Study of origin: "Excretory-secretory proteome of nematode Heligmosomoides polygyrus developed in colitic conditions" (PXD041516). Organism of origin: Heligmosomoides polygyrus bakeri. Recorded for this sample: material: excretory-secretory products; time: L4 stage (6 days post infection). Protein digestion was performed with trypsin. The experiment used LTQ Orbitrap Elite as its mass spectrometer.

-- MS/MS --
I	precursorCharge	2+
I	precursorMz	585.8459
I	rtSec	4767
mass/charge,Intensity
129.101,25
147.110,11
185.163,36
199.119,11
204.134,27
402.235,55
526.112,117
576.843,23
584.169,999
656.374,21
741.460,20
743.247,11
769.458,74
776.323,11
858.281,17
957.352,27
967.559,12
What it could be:
1) RLDISALPTGK [0.90]
Precursor error: +0.4 ppm
Bonds covered: 3 of 10
Residues the ladder does not order: R1-A6, P8-T9, G10-K11
Assignments:
204.134	y2
402.235	y4
656.374	b6
769.458	b7
967.559	b9
129.101	y1-H2O
741.460	a7
576.843	prec-H2O++